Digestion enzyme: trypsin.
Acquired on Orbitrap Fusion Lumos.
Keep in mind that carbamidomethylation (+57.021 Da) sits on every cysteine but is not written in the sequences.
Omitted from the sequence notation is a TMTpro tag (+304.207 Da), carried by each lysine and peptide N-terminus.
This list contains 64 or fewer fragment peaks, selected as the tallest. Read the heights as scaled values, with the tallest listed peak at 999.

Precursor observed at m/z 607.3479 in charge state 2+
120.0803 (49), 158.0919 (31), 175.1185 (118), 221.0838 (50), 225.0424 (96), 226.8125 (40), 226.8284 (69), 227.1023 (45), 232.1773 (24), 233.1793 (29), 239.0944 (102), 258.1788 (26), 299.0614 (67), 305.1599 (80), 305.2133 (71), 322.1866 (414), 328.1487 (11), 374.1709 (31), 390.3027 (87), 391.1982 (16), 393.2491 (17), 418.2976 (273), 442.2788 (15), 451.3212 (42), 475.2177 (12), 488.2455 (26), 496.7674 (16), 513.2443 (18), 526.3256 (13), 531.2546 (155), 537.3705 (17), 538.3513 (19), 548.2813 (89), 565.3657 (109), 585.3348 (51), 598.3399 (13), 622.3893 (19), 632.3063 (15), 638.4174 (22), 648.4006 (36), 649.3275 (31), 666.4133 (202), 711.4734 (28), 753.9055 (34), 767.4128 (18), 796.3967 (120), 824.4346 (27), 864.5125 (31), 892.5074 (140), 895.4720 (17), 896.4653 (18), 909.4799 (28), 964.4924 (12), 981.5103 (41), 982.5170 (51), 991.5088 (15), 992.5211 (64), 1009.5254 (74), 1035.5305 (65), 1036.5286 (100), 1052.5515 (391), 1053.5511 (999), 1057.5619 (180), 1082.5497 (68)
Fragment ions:
* 175.1185 = y1
* 322.1866 = y2
* 548.2813 = y4
* 649.3275 = y5
* 796.3967 = y6
* 418.2976 = b1
* 565.3657 = b2
* 666.4133 = b3
* 892.5074 = b5
* 158.0919 = y1-NH3
* 305.1599 = y2-NH3
* 531.2546 = y4-NH3
* 632.3063 = y5-NH3
* 648.4006 = b3-H2O
* 390.3027 = a1
* 537.3705 = a2
* 638.4174 = a3
* 864.5125 = a5
* 598.3399 = parent-H2O++
* 328.1487 = internal TPE
* 374.1709 = internal PEF
* 475.2177 = internal FTPE
* 120.0803 = F immonium
* 305.2133 = intact tag
Sequence: IFTPEFR
Confidence: 98%
Alternative assignments: none close
Formula: C52[13C]7H89N11[15N]2O14 | Calculated monoisotopic mass: 1212.6827 Da | Mass error: -1.2 ppm | Explained intensity: 42% | Residues the ladder does not order: P4-E5